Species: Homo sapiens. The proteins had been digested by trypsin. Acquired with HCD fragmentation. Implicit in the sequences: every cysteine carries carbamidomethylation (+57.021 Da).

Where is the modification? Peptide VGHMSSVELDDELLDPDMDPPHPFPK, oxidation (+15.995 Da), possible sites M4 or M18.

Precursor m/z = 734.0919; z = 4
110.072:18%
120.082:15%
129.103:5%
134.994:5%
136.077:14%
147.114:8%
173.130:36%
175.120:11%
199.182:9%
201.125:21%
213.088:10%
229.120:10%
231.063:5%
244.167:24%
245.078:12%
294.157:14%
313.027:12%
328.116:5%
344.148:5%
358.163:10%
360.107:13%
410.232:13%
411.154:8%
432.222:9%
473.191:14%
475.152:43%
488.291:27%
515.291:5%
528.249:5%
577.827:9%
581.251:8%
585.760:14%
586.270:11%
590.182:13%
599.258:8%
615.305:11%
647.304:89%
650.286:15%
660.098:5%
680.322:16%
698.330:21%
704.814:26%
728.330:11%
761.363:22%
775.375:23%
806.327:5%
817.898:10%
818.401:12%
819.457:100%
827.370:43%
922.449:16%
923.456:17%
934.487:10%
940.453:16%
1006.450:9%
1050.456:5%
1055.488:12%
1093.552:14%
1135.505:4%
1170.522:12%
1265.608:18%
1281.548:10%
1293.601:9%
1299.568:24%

For y11^2 at 647.304, y12^2 at 704.814 and b8 at 827.370, M18 gives a match and placement on M4 gives none. The modification lies on M18, hence VGHMSSVELDDELLDPDM(ox)DPPHPFPK.

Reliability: 0.99
Matched peaks: 147.114 is y1 +K | 244.167 is y2 +P | 488.291 is y4 +PF | 819.457 is y7 +PPH | 410.232 is y7^2 | 934.487 is y8 +D | 1293.601 is y11 +PDM(ox) | 647.304 is y11^2 | 704.814 is y12^2 +D | 761.363 is y13^2 +L | 817.898 is y14^2 +L | 294.157 is b3 +VGH | 599.258 is b6 +MSS | 698.330 is b7 +V | 827.370 is b8 +E | 940.453 is b9 +L | 1055.488 is b10 +D | 528.249 is b10^2 | 1170.522 is b11 +D | 585.760 is b11^2 | 1299.568 is b12 +E | 650.286 is b12^2 | 615.305 is y11-CH4SO^2 | 581.251 is b6-H2O | 680.322 is b7-H2O | 922.449 is b9-H2O | 1281.548 is b12-H2O | 129.103 is a2 | 201.125 is int. VE-CO | 213.088 is int. DP | 229.120 is int. VE | 231.063 is int. DD | 245.078 is int. DE | 328.116 is int. DPD | 344.148 is int. LDD | 358.163 is int. ELD | 360.107 is int. DDE | 473.191 is int. ELDD | 475.152 is int. DPDM(ox) | 110.072 is H immonium | 120.082 is F immonium | 818.401 is y14^2 13C | 923.456 is b9-H2O 13C